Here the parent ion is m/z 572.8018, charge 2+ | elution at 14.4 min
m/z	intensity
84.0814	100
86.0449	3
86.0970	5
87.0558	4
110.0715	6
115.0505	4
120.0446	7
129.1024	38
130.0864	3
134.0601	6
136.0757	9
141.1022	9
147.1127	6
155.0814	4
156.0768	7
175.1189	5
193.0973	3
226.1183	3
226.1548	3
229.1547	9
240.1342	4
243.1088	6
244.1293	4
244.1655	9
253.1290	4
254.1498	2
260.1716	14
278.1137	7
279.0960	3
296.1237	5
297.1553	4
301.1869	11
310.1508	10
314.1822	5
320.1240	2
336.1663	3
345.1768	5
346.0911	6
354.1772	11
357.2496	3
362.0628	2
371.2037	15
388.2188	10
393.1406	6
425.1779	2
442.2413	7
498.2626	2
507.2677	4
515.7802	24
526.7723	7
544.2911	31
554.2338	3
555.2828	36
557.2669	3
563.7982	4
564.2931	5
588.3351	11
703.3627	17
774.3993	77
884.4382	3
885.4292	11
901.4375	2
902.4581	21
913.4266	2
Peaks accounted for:
147.1127: y1
244.1655: y2
301.1869: y3
388.2188: y4
588.3351: y6
703.3627: y7
774.3993: y8
902.4581: y9
371.2037: b2
442.2413: b3
557.2669: b4
901.4375: b8
129.1024: y1-18
130.0864: y1-17
226.1548: y2-18
885.4292: y9-17
354.1772: b2-17
563.7982: precursor-18^2+
564.2931: precursor-17^2+
345.1768: internal SLSG
84.0814: immonium K-17
86.0970: immonium L/I
Best candidate: K(gg)QADSLSGPK
Assignment confidence: confident
Close rivals: none found
Chemical formula: C47H81N15O18
Intensity explained: 57%
Bond coverage: 8 of 9
Source protein: ZZ-type domain-containing protein (sqst-1, Q22436)
Location: 413-422
Protein's organism: Caenorhabditis elegans
Observed mass: 1143.589 Da
Residues the ladder does not order: S5-L6

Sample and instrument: The sample was obtained from Caenorhabditis elegans. Sample details: material: whole worms; genotype: wild type; time: day 5 of adulthood; extract: diGly (K-ε-GG) peptide enrichment; treatment: vector RNAi (control). Digestion of the proteins employed trypsin. Tandem mass spectra were obtained on Q Exactive HF by means of HCD fragmentation.